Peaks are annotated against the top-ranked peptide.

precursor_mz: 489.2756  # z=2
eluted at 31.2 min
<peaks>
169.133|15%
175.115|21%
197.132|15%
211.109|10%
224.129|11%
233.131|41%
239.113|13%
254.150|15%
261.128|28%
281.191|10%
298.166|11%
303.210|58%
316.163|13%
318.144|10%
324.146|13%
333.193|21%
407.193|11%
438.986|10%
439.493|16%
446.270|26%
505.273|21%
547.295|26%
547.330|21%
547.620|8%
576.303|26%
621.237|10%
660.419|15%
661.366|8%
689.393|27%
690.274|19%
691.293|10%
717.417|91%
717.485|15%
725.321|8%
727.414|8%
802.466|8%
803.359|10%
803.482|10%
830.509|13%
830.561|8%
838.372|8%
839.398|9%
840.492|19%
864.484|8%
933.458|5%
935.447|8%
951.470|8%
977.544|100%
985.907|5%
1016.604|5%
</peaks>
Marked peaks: precursor 977.544, y7 717.417, a2 233.131, b2 261.128, y4 446.270, y5 547.330, y3 333.193, b3-CH4SO 254.150, y3-NH3 316.163, y8 830.509, b3 318.144
Peptide: M(+15.99)LGLTLASR
P(correct): 0.99
Elemental formula: C41H76N12O13S | Share of listed intensity explained: 42% | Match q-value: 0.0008 | Protein: Lymphatic vessel endothelial hyaluronic acid receptor 1 (Lyve1, Q8BHC0) | Observed mass: 976.537 Da | Stretches of unproven order: A7-R9

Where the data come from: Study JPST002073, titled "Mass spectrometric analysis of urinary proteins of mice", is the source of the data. Species sampled: Mus musculus. Protease for the digest: trypsin. The spectra were recorded on TripleTOF 5600.